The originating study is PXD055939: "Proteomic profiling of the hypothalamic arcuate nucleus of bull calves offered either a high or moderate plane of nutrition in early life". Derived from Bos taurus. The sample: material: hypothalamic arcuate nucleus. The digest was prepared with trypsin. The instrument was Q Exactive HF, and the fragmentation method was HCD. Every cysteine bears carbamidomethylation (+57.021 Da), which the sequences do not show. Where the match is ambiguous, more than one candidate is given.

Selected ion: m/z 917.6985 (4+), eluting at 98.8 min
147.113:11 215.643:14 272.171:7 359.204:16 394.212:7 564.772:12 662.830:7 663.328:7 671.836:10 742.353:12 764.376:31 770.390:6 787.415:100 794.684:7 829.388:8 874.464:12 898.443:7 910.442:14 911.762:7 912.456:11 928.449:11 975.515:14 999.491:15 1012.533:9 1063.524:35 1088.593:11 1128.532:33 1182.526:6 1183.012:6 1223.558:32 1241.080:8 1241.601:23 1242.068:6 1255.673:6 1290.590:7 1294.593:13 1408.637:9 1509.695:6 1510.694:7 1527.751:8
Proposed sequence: IHTQEEALEVM(+15.99)DMLHSMGPDTVVITSSDLLSPR [low]; IHTQEEALEVMDMLHSM(+15.99)GPDTVVITSSDLLSPR [very low]; IHTQEEALEVMDM(+15.99)LHSMGPDTVVITSSDLLSPR [very low]
Localization is not certain.
From protein: Pyridoxal kinase (PDXK, Q0II59)
Protein positions: 162-194
Measured neutral mass: 3666.765 Da
Assigned peaks under the best match: 272.171 y2; 359.204 y3; 394.212 y7^2+; 770.390 y7-NH3; 794.684 b21^3+; 874.464 y8; 898.443 b24^3+; 975.515 y9; 1063.524 y29^3+; 1088.593 y10; 1182.526 b21-H2O^2+; 1183.012 b21-NH3^2+; 1241.080 b22^2+; 1290.590 b23^2+
Looks chimeric with: AYHEQLSVAEITNACFEPANQMVK (3+), giving 147.113 y1; 742.353 b6; 787.415 y7; 829.388 b7; 928.449 b8; 999.491 b9; 1128.532 b10; 1223.558 y10; 1294.593 y11; 1408.637 y12; 1527.751 b14